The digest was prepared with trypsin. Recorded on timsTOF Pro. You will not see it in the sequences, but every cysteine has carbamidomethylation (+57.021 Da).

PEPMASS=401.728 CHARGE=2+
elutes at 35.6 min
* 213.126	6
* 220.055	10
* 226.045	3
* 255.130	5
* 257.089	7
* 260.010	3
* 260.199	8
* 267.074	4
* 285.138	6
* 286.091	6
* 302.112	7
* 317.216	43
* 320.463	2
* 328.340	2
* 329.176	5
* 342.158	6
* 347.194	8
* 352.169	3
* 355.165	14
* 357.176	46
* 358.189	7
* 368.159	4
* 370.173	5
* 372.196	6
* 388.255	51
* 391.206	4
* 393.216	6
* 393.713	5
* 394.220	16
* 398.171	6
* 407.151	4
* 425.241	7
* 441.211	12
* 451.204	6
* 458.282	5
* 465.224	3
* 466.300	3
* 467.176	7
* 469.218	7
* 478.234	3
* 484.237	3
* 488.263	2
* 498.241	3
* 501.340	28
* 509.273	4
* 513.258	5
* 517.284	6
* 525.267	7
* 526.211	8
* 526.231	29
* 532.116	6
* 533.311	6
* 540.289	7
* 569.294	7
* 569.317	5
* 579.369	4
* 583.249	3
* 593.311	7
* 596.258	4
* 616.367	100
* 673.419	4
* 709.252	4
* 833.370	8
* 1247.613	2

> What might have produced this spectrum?
WDIAGLK - 0.99

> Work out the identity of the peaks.
  260.20 y2
  302.11 b2
  317.22 y3
  357.18 internal DIAG
  388.26 y4
  393.22 p-NH3^2
  501.34 y5
  616.37 y6

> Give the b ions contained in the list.
b2.

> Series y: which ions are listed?
y2, y3, y4, y5 and y6.

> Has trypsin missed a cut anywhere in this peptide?
No.

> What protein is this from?
Protein translocase subunit SecA (secA, Q57AV4), residues 697 to 703.